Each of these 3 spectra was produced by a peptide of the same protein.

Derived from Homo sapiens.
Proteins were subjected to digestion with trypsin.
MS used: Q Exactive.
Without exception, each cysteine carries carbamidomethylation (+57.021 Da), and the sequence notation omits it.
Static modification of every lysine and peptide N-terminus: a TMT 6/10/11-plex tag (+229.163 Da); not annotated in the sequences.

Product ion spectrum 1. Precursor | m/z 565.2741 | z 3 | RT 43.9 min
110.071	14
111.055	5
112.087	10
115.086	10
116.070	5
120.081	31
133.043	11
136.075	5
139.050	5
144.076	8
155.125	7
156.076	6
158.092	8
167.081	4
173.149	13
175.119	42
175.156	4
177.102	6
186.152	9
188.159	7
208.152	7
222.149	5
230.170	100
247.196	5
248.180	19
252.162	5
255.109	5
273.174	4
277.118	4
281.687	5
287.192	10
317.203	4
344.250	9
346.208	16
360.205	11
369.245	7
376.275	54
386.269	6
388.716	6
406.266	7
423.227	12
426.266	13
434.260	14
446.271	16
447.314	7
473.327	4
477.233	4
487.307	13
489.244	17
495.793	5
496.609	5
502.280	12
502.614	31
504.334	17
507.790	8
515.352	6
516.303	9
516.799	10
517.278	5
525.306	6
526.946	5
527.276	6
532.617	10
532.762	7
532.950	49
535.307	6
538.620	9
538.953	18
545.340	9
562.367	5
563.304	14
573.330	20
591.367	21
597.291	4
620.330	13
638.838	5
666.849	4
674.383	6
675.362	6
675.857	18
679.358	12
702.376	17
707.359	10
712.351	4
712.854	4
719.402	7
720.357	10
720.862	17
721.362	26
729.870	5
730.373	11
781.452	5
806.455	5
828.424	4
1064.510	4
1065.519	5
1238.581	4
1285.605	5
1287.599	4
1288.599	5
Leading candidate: RGFEGS[Phospho]CSQK
Probability correct: 0.99
Alternative assignments: none
Peaks accounted for: 112.087 -> imm. R-NH3, 120.081 -> imm. F, 133.043 -> imm. C(cam), 222.149 -> b2++, 230.170 -> tag ion, 360.205 -> b4++, 376.275 -> y1+, 386.269 -> b1+, 388.716 -> b5++, 423.227 -> b6-H3PO4++, 426.266 -> b2-NH3+, 487.307 -> y2-NH3+, 504.334 -> y2+, 532.617 -> precursor-H3PO4+++, 562.367 -> a3+, 573.330 -> b3-NH3+, 591.367 -> y3+, 702.376 -> b4-NH3+, 719.402 -> b4+

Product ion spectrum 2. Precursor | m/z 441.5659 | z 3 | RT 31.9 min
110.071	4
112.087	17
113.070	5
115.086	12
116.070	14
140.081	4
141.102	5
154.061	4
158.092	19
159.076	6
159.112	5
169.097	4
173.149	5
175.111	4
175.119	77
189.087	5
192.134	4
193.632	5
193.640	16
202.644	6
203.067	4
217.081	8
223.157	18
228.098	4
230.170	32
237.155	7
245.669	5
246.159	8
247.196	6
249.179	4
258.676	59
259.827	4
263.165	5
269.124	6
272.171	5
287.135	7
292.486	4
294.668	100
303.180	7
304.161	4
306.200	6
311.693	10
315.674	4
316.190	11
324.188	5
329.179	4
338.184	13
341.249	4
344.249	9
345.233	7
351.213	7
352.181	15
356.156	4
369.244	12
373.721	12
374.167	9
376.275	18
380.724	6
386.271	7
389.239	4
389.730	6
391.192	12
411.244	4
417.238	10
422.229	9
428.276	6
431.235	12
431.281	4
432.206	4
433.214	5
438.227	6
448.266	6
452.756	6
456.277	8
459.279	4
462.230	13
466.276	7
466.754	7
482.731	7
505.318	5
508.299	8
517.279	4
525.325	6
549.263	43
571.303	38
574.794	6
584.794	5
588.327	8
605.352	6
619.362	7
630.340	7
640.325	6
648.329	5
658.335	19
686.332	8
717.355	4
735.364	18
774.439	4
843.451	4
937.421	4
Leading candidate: RSDSVSASER
Probability correct: 0.99
Alternative assignments: none
Peaks accounted for: 112.087 -> imm. R-NH3, 158.092 -> y1-NH3+, 159.076 -> int(SA), 175.119 -> y1+, 189.087 -> int(SE-CO), 193.640 -> b1++, 203.067 -> int(SD), 217.081 -> int(SE), 230.170 -> tag ion, 237.155 -> b2++, 287.135 -> y2-NH3+, 294.668 -> b3++, 304.161 -> y2+, 329.179 -> b4-H2O++, 338.184 -> b4++, 374.167 -> y3-NH3+, 386.271 -> b1+, 391.192 -> y3+, 422.229 -> b6-H2O++, 431.235 -> b6++, 456.277 -> b2-NH3+, 462.230 -> y4+, 466.754 -> b7++, 549.263 -> y5+, 571.303 -> b3-NH3+, 574.794 -> b9++, 588.327 -> b3+, 648.329 -> y6+, 658.335 -> b4-NH3+, 717.355 -> y7-H2O+, 735.364 -> y7+, 843.451 -> b6-H2O+, 937.421 -> y9+

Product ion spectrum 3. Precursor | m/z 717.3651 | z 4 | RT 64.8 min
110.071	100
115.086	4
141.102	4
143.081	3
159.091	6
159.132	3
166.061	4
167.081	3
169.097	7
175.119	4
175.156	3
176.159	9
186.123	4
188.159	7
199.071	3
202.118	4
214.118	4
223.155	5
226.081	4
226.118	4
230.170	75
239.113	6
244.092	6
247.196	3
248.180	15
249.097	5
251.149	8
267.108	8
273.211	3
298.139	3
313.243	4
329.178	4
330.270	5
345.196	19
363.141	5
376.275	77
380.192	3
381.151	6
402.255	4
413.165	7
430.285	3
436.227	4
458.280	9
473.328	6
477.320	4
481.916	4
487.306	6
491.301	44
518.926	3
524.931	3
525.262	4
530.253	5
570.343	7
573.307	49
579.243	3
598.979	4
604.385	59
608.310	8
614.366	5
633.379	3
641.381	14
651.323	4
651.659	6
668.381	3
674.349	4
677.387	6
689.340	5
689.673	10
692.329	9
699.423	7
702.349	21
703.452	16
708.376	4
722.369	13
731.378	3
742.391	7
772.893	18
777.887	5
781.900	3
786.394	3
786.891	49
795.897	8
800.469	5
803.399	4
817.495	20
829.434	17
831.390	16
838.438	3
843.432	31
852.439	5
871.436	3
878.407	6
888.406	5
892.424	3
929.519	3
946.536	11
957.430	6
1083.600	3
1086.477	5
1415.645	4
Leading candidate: DLDEEGS[Phospho]EKELHENVLDK
Probability correct: 0.99
Alternative assignments: none
Peaks accounted for: 110.071 -> imm. H, 186.123 -> int(NV-CO), 214.118 -> int(NV), 223.155 -> int(LH-CO), 226.081 -> int(EN-H2O), 230.170 -> tag ion, 239.113 -> int(HE-CO), 244.092 -> int(EN), 249.097 -> int(HE-H2O), 251.149 -> int(LH), 267.108 -> int(HE), 345.196 -> b1+, 363.141 -> int(HEN-H2O), 376.275 -> y1+, 380.192 -> int(ELH), 381.151 -> int(HEN), 430.285 -> a2+, 458.280 -> b2+, 487.306 -> int(EK), 491.301 -> y2+, 573.307 -> b3+, 604.385 -> y3+, 674.349 -> a4+, 702.349 -> b4+, 703.452 -> y4+, 722.369 -> y14+++, 786.891 -> b10-H3PO4++, 800.469 -> y5-NH3+, 803.399 -> a5+, 817.495 -> y5+, 831.390 -> b5+, 843.432 -> b11-H3PO4++, 888.406 -> b6+, 892.424 -> b11++, 929.519 -> y6-NH3+, 946.536 -> y6+, 957.430 -> b7-H3PO4+, 1083.600 -> y7+, 1086.477 -> b8-H3PO4+

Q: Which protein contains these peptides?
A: 17S U2 SnRNP complex component HTATSF1 (HTATSF1, O43719).

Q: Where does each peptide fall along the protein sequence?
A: RSDSVSASER (384-393), RGFEGSCSQK (474-483), DLDEEGSEKELHENVLDK (573-590).

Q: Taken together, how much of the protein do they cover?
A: covered=38; length=755 residues; coverage=5%